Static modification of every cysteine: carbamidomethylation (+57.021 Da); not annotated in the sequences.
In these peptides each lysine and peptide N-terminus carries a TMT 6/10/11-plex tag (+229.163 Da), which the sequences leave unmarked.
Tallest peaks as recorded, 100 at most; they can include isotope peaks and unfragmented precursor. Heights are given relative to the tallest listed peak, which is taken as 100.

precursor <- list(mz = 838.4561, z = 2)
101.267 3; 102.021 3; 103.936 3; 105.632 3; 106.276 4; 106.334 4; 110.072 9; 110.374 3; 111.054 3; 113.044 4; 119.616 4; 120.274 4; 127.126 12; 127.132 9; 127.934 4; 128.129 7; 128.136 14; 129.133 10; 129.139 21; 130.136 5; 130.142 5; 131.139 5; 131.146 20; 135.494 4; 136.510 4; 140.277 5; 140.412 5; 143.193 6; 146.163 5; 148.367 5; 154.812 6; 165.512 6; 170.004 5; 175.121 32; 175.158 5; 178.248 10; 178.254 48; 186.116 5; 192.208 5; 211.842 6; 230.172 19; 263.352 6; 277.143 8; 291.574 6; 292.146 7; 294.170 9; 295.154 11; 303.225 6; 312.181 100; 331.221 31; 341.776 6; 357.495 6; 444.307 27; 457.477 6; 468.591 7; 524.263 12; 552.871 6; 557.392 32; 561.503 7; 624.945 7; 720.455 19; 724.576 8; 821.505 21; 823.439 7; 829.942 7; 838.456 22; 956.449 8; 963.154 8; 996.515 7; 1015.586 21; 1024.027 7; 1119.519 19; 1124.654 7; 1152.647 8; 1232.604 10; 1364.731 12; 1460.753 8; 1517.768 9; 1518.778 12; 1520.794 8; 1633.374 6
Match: TIIYTHGHPDHR
How sure: near certain, 99%
Runners-up: none in contention
Mods: only the fixed ones
Elemental formula: C72[13C]4H115N22[15N]O20
Cleavages seen: 9 of 11
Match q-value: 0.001
Source protein: Beta-lactamase domain protein (Dhaf_0271, B8G0S0)
Protein positions: 79-90
Protein's organism: Desulfitobacterium hafniense
Neutral mass: 1674.898 Da
Labelled peaks: 110.07: H immonium; 127.13: reporter; 127.13: reporter; 128.13: reporter; 128.14: reporter; 129.13: reporter; 129.14: reporter; 130.14: reporter; 130.14: reporter; 131.14: reporter; 131.15: reporter; 175.12: y(1); 230.17: whole tag; 294.17: y(2)-H2O; 295.15: y(2)-NH3; 303.23: a(1); 312.18: y(2); 331.22: b(1); 444.31: b(2); 524.26: y(4); 557.39: b(3); 720.46: b(4); 821.51: b(5); 829.94: p-NH3^2; 838.46: p^2; 956.45: y(8); 1015.59: b(7); 1119.52: y(9); 1124.65: a(8); 1152.65: b(8); 1232.60: y(10); 1364.73: b(10)

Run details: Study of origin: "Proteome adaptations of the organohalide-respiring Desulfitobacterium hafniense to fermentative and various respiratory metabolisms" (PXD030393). The sample material stems from Desulfitobacterium hafniense DCB-2. Experimental condition: strain: DCB-2; material: cells; extract: OFF-Gel peptide fraction; fraction: 10. Digest: trypsin. Mass spectrometer: Orbitrap Fusion Lumos. Fragmentation method: HCD.